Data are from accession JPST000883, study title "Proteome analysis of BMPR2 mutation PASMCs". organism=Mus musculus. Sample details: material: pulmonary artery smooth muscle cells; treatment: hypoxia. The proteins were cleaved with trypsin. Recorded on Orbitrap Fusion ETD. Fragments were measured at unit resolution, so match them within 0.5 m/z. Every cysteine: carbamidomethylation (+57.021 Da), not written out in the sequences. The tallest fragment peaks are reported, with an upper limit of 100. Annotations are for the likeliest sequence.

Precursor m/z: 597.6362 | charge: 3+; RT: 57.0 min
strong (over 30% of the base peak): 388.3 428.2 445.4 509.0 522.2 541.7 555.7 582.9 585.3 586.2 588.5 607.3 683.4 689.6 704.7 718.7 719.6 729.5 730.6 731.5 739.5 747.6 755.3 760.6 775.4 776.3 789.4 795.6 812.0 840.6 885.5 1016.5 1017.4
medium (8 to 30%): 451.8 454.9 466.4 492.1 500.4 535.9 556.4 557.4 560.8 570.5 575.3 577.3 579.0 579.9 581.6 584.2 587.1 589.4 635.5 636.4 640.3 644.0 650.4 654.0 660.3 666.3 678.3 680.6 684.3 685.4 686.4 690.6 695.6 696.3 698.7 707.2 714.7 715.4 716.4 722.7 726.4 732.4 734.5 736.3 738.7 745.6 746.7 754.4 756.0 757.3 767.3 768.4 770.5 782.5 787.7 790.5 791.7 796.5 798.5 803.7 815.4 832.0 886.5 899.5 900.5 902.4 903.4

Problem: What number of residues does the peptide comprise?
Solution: Number of residues: 16.

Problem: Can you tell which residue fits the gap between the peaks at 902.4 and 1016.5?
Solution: gap=114.1; residue=asparagine (N); residue mass=114.0

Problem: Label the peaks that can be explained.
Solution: 775.4 y7, 585.3 b5, 607.3 y5, 509.0 b9++, 776.3 y7 isotope, 789.4 b7, 445.4 y8++, 1016.5 b9, 902.4 b8, 557.4 b10++ or a5, 492.1 y4, 660.3 y12++ or y6-H2O, 650.4 b12++, 451.8 b8++, 678.3 y6, 832.0 y15++, 790.5 b7 isotope

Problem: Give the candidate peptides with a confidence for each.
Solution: {"KDLDIFGLNPADESTR": "confident"}

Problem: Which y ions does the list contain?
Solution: y4, y5, y6, y7, y8 and y15.

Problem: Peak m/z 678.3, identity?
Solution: Peak m/z 678.3 -> y6: the last 6 residues (ADESTR), charge 1+.

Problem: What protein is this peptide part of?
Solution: Platelet-derived growth factor receptor alpha (Pdgfra, P26618), residues 703 to 718.